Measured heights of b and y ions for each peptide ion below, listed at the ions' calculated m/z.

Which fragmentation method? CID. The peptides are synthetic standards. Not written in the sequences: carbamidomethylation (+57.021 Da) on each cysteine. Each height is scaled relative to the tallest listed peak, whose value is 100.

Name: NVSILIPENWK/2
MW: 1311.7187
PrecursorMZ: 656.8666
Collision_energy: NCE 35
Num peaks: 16
214.12 8 b2
301.15 2 b3
333.19 1 y2
414.23 6 b4
447.24 2 y3
527.32 24 b5
550.31 3 y9 2+
599.85 2 y10 2+
640.40 52 b6
673.33 100 y5
786.41 36 y6
899.50 38 y7
980.54 1 b9
1012.58 7 y8
1099.61 31 y9
1166.62 1 b10

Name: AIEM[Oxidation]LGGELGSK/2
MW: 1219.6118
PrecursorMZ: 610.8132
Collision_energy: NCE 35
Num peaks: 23
185.13 4 b2
234.14 4 y2
291.17 16 y3
314.17 3 b3
380.71 3 y8 2+
404.25 17 y4
454.23 2 y9 2+
461.21 13 b4
518.75 52 y10 2+
533.29 6 y5
574.29 39 b5
575.29 17 y11 2+
590.31 25 y6
631.31 9 b6
647.34 100 y7
688.33 2 b7
760.42 34 y8
817.38 9 b8
907.46 25 y9
930.46 14 b9
987.48 5 b10
1036.50 28 y10
1074.51 5 b11

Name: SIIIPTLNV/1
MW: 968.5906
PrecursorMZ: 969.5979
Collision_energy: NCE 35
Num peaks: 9
314.21 2 b3
345.21 1 y3
427.29 8 b4
543.31 100 y5
625.39 11 b6
656.40 20 y6
738.48 20 b7
769.48 5 y7
852.52 10 b8